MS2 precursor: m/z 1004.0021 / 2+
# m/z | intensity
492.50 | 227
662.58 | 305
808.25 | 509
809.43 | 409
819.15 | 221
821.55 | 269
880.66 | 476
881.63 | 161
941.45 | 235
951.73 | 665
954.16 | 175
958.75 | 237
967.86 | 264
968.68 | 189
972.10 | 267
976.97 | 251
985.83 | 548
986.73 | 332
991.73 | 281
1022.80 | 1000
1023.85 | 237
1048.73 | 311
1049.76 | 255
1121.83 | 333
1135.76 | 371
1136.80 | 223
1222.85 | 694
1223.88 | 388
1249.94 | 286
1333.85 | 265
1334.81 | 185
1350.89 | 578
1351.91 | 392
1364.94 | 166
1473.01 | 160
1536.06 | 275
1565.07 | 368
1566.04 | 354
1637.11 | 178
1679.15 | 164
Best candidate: LTGVTGNDQVAAAM[Oxidation]GIYGPR (99%)
Modified residues: oxidation on M14; Precursor error: +0.3 ppm; Matched intensity: 44%; Bonds covered: 11 of 19; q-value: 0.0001; Protein: Sedoheptulose-1,7-bisphosphatase, chloroplastic (SELMODRAFT_105333, D8RQS9); Precursor neutral mass: 2005.990 Da; Order not shown by the fragments: L1-V4, G6-N7, A13-M14, G15-I16, G18-R20
Annotated peaks: y4 492.50, y6 662.58, y8 880.66, y9 951.73, y10 1022.80, y11 1121.83, y12 1249.94, y13 1364.94, y15 1536.06, y16 1637.11, y16^2 819.15, b10 985.83, b17 1679.15, b10-18 967.86, y8 M+1 881.63, b10 M+1 986.73, y10 M+1 1023.85

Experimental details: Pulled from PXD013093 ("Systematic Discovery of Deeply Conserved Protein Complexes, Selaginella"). Material from Selaginella moellendorffii was analysed. Peptides were produced with trypsin as the protease. The experiment used Orbitrap Fusion Lumos as its mass spectrometer. MS2 resolution: low (0.5 m/z tolerance).